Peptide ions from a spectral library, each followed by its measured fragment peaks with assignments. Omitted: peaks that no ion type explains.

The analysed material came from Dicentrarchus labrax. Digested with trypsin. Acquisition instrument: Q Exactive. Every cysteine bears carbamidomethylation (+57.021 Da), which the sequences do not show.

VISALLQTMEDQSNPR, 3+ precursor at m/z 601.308
131.081|5 SA-CO internal; 159.076|16 SA internal; 173.129|5 IS-CO internal
175.119|23 y1; 185.165|100 a2; 201.123|8 IS internal
205.100|9 TM-CO internal; 213.160|34 b2; 230.113|6 QT internal
233.095|7 TM internal; 242.150|8 LQ internal; 244.093|8 DQ internal
254.150|12 ISA-H2O internal; 255.145|20 y2-NH3; 261.090|8 ME internal
272.160|56 ISA internal; 272.172|40 y2; 282.181|6 b3-H2O
325.187|6 LQT-H2O internal; 343.198|6 LQT internal; 353.218|16 b4-H2O
371.229|24 b4; 385.244|21 ISAL internal; 386.214|13 y3
456.318|7 a5; 466.302|8 b5-H2O; 473.247|40 y4
484.312|28 b5; 584.278|16 y5-NH3; 597.397|7 b6
716.331|55 y6; 808.492|6 b8-H2O; 827.364|14 y7-H2O
845.374|69 y7; 976.415|32 y8; 1059.449|6 y9-H2O
1060.455|7 y9-H2O isotope; 1077.462|40 y9; 1187.513|11 y10-H2O
1188.499|15 y10-NH3; 1205.525|9 y10; 1301.589|6 y11-NH3
How sure: 99%

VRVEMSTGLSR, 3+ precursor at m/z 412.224
86.097|83 L/I immonium; 102.056|15 E immonium; 104.053|51 M immonium
112.087|7 R-NH3 immonium; 158.093|9 y1-NH3; 173.129|13 LS-CO internal
175.119|34 y1; 201.123|6 LS internal; 239.150|15 b2-NH3
245.125|10 y2-NH3; 256.177|12 b2; 262.151|24 y2
327.251|7 a3; 355.245|8 b3; 375.235|20 y3
432.257|76 y4; 456.294|20 a4; 484.288|100 b4
533.306|30 y5; 587.335|7 a5; 615.328|21 b5
620.338|14 y6; 674.364|8 a6; 684.351|17 b6-H2O
702.361|7 b6
How sure: 99%

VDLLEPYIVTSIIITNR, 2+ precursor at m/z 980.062
136.076|4 Y immonium; 175.119|3 y1; 187.108|1 a2
199.181|6 LL-CO internal; 201.123|3 VT internal; 215.103|7 b2
215.139|2 IT internal; 227.176|5 LL internal; 229.118|7 DL internal
233.128|6 PY-CO internal; 243.134|11 LE internal; 261.123|10 PY internal
289.162|1 y2; 300.192|3 a3; 328.187|28 b3
342.202|9 DLL internal; 356.218|2 LLE internal; 374.207|7 PYI internal
390.209|5 y3; 413.276|4 a4; 441.271|5 b4
471.246|8 DLLE internal; 473.277|3 PYIV internal; 503.294|6 y4
542.319|3 a5; 570.314|3 b5; 574.324|2 PYIVT internal
616.378|6 y5; 729.462|4 y6; 816.494|8 y7
830.429|1 b7; 917.541|19 y8; 1016.610|23 y9
1129.695|10 y10; 1292.760|5 y11; 1371.804|2 y12-H2O
1372.797|2 y12-H2O isotope; 1389.811|100 y12; 1500.849|2 y13-H2O
1518.853|15 y13; 1631.946|2 y14
How sure: 99%